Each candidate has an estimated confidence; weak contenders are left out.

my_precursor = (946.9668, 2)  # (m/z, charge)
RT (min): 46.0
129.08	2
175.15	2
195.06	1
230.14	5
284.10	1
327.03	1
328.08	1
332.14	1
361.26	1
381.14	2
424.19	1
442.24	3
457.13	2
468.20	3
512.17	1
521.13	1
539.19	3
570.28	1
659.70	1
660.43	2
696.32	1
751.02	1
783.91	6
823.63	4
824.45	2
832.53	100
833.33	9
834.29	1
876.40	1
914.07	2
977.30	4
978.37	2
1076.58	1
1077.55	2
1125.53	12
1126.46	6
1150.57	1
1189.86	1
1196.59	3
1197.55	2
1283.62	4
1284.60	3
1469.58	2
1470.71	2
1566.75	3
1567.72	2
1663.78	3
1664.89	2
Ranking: {"TQPPWSAPNTNEQPGLR": "high, 99%"}
Formula: C82H125N25O27
Error: +0.7 ppm
Intensity explained: 75%
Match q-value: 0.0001
Precursor neutral mass: 1891.919 Da
Fragment matches:
y1	175.15
b2	230.14
y4	442.24
y5	570.28
y14++	783.91
y15-H2O++	823.63
y15++	832.53
y10	1125.53
y10 M+1	1126.46
y11	1196.59
y11 M+1	1197.55
y12	1283.62
y12 M+1	1284.60
y13	1469.58
y13 M+1	1470.71
y14	1566.75
y14 M+1	1567.72
y15	1663.78
y15 M+1	1664.89

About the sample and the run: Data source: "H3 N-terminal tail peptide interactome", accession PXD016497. The sample material stems from Xenopus laevis. Streptavidin beads carrying biotinylated H3.3 tail peptides incubated with interphase or mitotic egg extracts, washed, on-bead trypsin/LysC digestion, C18 StageTip desalting; RSLCnano nanoLC coupled to an Orbitrap Fusion Tribrid; Sequest HF search (Proteome Discoverer). Conditions of this sample: material: egg extract; extract: biotinylated H3.3 N-terminal tail peptide pull-down, streptavidin beads. Digestion protease: trypsin. How were the ions fragmented? By HCD. Fragments were measured at unit resolution, so match them within 0.5 m/z.